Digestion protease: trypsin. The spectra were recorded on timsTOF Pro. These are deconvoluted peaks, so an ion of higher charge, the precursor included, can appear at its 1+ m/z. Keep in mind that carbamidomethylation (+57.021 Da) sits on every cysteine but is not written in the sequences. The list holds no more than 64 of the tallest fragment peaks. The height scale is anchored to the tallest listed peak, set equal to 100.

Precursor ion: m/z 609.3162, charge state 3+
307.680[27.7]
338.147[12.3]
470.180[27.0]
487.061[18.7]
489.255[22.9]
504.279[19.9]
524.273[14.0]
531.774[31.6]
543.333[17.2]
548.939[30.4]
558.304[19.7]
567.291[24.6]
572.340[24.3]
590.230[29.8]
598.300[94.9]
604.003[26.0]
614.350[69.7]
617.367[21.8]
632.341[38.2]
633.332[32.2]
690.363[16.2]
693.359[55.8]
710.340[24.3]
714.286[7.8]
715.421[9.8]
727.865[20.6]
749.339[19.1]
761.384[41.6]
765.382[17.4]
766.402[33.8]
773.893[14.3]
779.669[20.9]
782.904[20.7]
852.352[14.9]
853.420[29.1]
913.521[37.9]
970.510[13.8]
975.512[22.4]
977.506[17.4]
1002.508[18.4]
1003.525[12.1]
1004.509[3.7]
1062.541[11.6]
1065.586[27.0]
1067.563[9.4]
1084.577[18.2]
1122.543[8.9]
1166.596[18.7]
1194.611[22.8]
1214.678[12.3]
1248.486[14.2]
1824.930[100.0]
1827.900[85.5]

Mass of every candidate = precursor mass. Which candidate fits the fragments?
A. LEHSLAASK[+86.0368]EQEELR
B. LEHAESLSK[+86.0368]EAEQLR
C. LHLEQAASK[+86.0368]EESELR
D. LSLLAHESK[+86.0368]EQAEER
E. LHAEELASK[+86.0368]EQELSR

The answer is E. b and y ions that find a matching peak: 0 for A, 0 for B, 2 for C, 1 for D and 10 for E.

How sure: highly likely
Matched peaks: HAE internal = 338.15, y4 = 504.28, b9-H2O++ = 524.27, y8++ = 531.77, y9++ = 567.29, y5 = 632.34, b6 = 693.36, y6 = 761.38, b13-H2O++ = 773.89, b13++ = 782.90, y7 = 975.51, y8 = 1062.54, b10 = 1194.61